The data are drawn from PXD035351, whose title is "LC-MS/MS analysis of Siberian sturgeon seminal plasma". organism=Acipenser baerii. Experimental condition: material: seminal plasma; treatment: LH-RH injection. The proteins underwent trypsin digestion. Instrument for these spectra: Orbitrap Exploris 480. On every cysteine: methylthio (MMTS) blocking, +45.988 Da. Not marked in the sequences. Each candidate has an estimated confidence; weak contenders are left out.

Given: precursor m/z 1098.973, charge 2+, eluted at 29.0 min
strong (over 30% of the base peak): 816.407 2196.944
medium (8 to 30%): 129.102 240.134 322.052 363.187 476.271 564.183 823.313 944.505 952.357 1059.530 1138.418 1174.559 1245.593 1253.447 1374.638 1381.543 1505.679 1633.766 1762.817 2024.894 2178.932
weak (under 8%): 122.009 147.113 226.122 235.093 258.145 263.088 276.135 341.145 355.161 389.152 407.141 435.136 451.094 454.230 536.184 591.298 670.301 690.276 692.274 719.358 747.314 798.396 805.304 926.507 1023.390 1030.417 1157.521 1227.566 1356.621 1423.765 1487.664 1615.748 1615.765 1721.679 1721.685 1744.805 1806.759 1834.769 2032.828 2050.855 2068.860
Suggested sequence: GDCIEKMEADDKPQDLSEK
Confidence: 99%
Modifications: only the fixed ones
Chemical formula: C88H145N23O36S3
Explained intensity: 88%
Bonds covered: 16 of 18
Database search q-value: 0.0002
Protein match: Serum albumin 2 (EOD39_11471, A0A662YVA5)
Observed mass: 2195.931 Da
Residues whose order the peaks leave open: G1-D2, S17-E18
Fragment ions:
147.113: y1
363.187: y3
476.271: y4
591.298: y5
719.358: y6
816.407: y7
944.505: y8
1059.530: y9
1174.559: y10
1245.593: y11
1374.638: y12
1505.679: y13
1633.766: y14
1762.817: y15
2024.894: y17
322.052: b3
435.136: b4
564.183: b5
692.274: b6
823.313: b7
952.357: b8
1023.390: b9
1138.418: b10
1253.447: b11
1381.543: b12
1721.679: b15
1834.769: b16
2050.855: b18
129.102: y1-H2O
258.145: y2-H2O
798.396: y7-H2O
1157.521: y10-NH3
1356.621: y12-H2O
1487.664: y13-H2O
1615.765: y14-H2O
1744.805: y15-H2O
805.304: b7-H2O
2032.828: b18-H2O
407.141: a4
536.184: a5
1806.759: a16
2196.944: prec
235.093: CI-CO internal
263.088: CI internal
341.145: PQD internal
454.230: PQDL internal
670.301: PQDLSE internal